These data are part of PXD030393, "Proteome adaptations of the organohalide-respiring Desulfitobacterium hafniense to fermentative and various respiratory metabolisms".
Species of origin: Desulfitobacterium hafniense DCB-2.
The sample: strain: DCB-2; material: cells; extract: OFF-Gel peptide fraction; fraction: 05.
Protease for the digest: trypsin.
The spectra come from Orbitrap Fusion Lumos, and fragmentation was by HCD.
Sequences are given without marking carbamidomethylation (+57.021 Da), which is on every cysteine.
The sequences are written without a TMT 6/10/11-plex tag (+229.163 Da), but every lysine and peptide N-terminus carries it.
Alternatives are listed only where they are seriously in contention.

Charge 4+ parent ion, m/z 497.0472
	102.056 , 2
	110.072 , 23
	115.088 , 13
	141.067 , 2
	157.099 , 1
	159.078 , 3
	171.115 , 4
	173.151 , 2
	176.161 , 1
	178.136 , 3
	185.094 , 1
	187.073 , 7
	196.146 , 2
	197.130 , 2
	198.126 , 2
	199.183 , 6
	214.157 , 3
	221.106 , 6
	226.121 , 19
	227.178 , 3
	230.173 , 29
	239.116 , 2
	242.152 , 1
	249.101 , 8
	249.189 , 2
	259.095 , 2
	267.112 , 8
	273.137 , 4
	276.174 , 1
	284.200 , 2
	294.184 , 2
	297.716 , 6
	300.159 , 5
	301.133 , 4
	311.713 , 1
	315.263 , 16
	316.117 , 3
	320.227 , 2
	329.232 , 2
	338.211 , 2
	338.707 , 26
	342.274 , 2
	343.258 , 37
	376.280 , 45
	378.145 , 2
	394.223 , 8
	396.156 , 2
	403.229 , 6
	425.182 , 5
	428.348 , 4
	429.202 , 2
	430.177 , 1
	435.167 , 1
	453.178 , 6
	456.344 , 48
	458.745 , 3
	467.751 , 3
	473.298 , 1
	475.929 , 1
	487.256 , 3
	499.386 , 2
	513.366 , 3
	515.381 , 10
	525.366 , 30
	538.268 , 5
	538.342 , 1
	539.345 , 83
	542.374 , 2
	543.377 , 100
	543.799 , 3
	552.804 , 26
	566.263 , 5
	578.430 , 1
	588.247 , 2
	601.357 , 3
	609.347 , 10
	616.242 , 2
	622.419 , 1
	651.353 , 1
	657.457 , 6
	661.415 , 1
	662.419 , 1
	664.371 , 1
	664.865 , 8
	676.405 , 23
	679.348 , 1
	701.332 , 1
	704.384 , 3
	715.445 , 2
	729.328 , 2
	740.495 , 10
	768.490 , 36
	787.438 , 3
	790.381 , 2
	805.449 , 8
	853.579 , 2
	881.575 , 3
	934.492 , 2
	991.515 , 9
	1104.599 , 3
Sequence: ILSPQILGEEHYK
Chance of being right: 0.50
Other candidates: ILSPQIIGEEHYK [0.50]
Leucine and isoleucine cannot be told apart here.
Precursor neutral mass: 1984.160 Da
Assigned peaks, assuming the first: [(102.056, "imm(E)"), (110.072, "imm(H)"), (157.099, "internal-SP-28"), (159.078, "internal-GE-28"), (171.115, "internal-LG"), (185.094, "internal-SP"), (187.073, "internal-GE"), (198.126, "internal-PQ-28"), (199.183, "internal-IL-28"), (214.157, "internal-QI-28"), (226.121, "internal-PQ"), (227.178, "internal-IL"), (230.173, "cleaved tag"), (239.116, "internal-EH-28"), (242.152, "internal-QI"), (249.101, "internal-EH-18"), (259.095, "internal-EE"), (267.112, "internal-EH"), (273.137, "internal-HY-28"), (284.200, "internal-ILG"), (300.159, "internal-LGE"), (301.133, "internal-HY"), (315.263, "a1"), (316.117, "internal-GEE"), (338.707, "y3^2"), (343.258, "b1"), (376.280, "y1"), (378.145, "internal-EEH-18"), (394.223, "y4-18^2"), (396.156, "internal-EEH"), (403.229, "y4^2"), (428.348, "a2"), (429.202, "internal-LGEE"), (430.177, "internal-EHY"), (453.178, "internal-GEEH"), (456.344, "b2"), (458.745, "y5-18^2"), (467.751, "y5^2"), (487.256, "y6-18^2"), (515.381, "a3"), (525.366, "b3-18"), (539.345, "y2"), (543.377, "b3"), (543.799, "y7-18^2"), (552.804, "y7^2"), (609.347, "y8^2"), (622.419, "b4-18"), (664.371, "y9-18^2"), (664.865, "y9-17^2"), (676.405, "y3"), (740.495, "a5"), (768.490, "b5"), (787.438, "y4-18"), (805.449, "y4"), (853.579, "a6"), (881.575, "b6"), (934.492, "y5"), (991.515, "y6"), (1104.599, "y7")]